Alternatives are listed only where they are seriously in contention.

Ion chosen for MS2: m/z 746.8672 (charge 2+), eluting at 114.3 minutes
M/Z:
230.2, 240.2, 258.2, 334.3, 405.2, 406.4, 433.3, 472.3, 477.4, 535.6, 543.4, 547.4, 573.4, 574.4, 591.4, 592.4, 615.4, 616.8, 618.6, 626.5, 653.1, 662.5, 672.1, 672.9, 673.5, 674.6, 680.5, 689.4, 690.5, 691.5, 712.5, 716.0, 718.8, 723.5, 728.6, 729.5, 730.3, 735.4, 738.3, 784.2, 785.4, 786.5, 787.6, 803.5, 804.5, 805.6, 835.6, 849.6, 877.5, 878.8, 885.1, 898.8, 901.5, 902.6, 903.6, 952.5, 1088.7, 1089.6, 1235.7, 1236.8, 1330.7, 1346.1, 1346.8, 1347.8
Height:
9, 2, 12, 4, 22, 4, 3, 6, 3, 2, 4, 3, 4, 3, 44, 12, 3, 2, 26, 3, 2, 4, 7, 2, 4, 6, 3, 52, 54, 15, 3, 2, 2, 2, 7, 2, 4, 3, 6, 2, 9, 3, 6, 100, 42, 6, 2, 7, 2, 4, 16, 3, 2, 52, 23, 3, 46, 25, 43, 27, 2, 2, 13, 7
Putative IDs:
- [+57.0215]-SLFWVNPDC[+57.0215]GLK - 85%
- other - 15%
Chemical formula: C68H101N17O19S
Precursor mass error: +1.2 ppm
Matched intensity: 78%
From protein: 5-methyltetrahydropteroyltriglutamate--homocysteine methyltransferase (metE, A6QE38)
Organism: Staphylococcus aureus
Precursor neutral mass: 1491.720 Da
Assignments: 803.5 -> y7, 690.5 -> b5, 689.4 -> y6, 902.6 -> y8, 1088.7 -> y9, 591.4 -> b4, 1235.7 -> y10, 1236.8 -> y10 13C, 618.6 -> y10 2+, 1089.6 -> y9 13C, 903.6 -> y8 13C, 405.2 -> b3, 691.5 -> b5 13C, 1346.8 -> b11, 258.2 -> b2, 592.4 -> y5, 785.4 -> y7-H2O, 230.2 -> a2, 1347.8 -> b11 13C, 787.6 -> b6-NH3, 662.5 -> a5, 573.4 -> b4-H2O, 406.4 -> b3 13C, 477.4 -> y4, 1330.7 -> y11-H2O, 901.5 -> b7, 240.2 -> b2-H2O

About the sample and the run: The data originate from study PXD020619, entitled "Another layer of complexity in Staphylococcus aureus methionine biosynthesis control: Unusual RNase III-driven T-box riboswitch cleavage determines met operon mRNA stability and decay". Species of origin: Staphylococcus aureus subsp. aureus str. Newman. Sample conditions: strain: Newman; material: cells; medium: chemically defined medium without methionine; treatment: methionine addition after methionine deprivation; dose: 10 mM methionine; time: 240 min after methionine addition; method: Orbitrap Elite, label-free. Peptides were produced with trypsin as the protease. The fragmentation method was CID. The fragment scans are low resolution (about ±0.5 m/z).